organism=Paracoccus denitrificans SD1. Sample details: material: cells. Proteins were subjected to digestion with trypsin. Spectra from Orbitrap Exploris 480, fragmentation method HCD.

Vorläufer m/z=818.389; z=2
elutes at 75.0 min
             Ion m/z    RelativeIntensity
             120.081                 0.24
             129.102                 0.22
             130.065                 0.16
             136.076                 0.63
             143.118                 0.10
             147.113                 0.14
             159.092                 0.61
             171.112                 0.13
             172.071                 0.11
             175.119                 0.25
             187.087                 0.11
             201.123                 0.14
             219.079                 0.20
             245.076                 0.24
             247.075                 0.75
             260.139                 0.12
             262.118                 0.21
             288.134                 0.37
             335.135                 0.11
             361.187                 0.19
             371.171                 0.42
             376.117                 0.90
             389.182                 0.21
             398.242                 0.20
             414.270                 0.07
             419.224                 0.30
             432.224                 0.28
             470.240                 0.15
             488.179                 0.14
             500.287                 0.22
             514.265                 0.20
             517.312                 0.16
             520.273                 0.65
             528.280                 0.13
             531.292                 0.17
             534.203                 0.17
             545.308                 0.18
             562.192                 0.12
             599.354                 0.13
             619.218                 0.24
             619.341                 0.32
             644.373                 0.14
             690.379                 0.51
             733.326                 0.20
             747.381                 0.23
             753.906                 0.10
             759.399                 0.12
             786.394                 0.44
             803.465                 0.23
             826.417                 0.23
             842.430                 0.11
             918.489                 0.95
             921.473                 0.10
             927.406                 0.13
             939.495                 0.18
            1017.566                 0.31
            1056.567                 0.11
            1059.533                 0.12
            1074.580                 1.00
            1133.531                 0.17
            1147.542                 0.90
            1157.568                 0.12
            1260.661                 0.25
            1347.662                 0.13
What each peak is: 147.113 (y1), 419.224 (y4), 520.273 (y5), 619.341 (y6), 690.379 (y7), 803.465 (y8), 918.489 (y9), 1017.566 (y10), 1074.580 (y11), 1260.661 (y12), 247.075 (b2), 376.117 (b3), 562.192 (b4), 619.218 (b5), 129.102 (y1-18), 1056.567 (y11-18), 219.079 (a2), 534.203 (a4), 143.118 (internal AV-28), 171.112 (internal AV), 201.123 (internal VT), 245.076 (internal DE), 488.179 (internal DEWG), 159.092 (imm. W)
Rank 1: MDEWGVDIAVTGSQK (confidence 99%)
Modifications: none | Bonds covered: 11 of 14 | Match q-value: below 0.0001 | Measured neutral mass: 1634.763 Da | Stretches of unproven order: M1-D2, G12-Q14